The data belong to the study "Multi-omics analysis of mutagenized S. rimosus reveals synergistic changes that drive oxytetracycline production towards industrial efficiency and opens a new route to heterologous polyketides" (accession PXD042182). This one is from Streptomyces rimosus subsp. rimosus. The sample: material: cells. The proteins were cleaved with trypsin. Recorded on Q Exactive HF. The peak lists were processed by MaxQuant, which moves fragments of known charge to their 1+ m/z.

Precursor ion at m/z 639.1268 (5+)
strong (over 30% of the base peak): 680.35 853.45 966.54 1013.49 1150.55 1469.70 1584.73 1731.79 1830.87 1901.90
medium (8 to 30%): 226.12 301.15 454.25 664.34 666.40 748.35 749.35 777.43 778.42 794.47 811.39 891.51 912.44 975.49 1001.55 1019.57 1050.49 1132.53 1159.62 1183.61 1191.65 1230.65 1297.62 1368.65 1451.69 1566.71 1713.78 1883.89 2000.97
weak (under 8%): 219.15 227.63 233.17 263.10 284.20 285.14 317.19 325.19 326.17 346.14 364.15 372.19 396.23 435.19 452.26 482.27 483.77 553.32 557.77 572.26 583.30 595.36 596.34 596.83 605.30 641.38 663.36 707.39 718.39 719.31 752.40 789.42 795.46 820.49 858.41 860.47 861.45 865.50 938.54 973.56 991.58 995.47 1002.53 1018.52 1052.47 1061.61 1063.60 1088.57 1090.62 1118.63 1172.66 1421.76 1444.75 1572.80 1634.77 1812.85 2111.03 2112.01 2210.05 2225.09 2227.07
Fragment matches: 317.19 [y3+], 454.25 [y4+], 227.63 [y4++], 583.30 [y5+], 680.35 [y6+], 811.39 [y7+], 912.44 [y8+], 1013.49 [y9+], 1150.55 [y10+], 1297.62 [y11+], 1368.65 [y12+], 1469.70 [y13+], 1584.73 [y14+], 1731.79 [y15+], 1830.87 [y16+], 1901.90 [y17+], 2000.97 [y18+], 301.15 [b3+], 372.19 [b4+], 853.45 [b8+], 966.54 [b9+], 483.77 [b9++], 1063.60 [b10+], 1191.65 [b11+], 995.47 [y9-H2O+], 1132.53 [y10-H2O+], 1451.69 [y13-H2O+], 1566.71 [y14-H2O+], 1713.78 [y15-H2O+], 1812.85 [y16-H2O+], 1883.89 [y17-H2O+], 2111.03 [y19-H2O+], 2112.01 [y19-NH3+], 938.54 [a9+], 226.12 [int(PQ)], 263.10 [int(FD)], 285.14 [int(FH)], 325.19 [int(PQV)], 326.17 [int(PDL)], 346.14 [int(FDT-H2O)], 364.15 [int(FDT)], 396.23 [int(PQVA)], 435.19 [int(FDTA)], 482.27 [int(LRPD)]
Sequence: TAQALRPDLPQVAVFDTAFHTTMPEHAAR
Certainty: secure, 99%
Matched intensity: 69%; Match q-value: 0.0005; Observed mass: 3190.598 Da